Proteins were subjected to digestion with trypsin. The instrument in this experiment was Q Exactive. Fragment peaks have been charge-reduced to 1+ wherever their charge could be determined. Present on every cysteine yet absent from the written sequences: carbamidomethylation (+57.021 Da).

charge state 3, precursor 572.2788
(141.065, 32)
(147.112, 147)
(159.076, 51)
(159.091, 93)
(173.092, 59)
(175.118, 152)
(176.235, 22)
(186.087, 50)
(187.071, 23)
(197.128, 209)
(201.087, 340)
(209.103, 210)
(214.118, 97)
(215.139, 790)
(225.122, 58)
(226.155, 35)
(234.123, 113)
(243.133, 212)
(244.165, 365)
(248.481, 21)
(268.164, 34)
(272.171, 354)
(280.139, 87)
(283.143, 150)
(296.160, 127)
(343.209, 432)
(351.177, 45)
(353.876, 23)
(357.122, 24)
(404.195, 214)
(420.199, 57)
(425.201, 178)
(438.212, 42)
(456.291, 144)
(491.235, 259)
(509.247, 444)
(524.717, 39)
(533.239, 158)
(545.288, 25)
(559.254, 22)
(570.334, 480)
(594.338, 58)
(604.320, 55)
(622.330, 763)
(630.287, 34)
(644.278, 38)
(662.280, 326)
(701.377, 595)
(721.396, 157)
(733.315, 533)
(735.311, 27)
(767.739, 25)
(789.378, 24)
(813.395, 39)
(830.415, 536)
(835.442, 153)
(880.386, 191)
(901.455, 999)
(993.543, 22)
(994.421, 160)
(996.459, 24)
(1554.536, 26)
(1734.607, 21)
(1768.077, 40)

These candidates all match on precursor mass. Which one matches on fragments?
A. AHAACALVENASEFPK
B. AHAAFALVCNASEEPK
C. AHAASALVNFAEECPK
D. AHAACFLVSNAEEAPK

Best fit: C

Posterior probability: 0.99
Labelled peaks: 147.11 y1, 209.10 b2, 226.16 y2-H2O, 244.17 y2, 280.14 b3, 351.18 b4, 404.20 y3, 420.20 b5-H2O, 438.21 b5, 491.24 b6-H2O, 509.25 b6, 533.24 y4, 594.34 a7, 604.32 b7-H2O, 622.33 b7, 662.28 y5, 721.40 b8, 733.32 y6, 813.40 y15-H2O++, 835.44 b9, 880.39 y7, 994.42 y8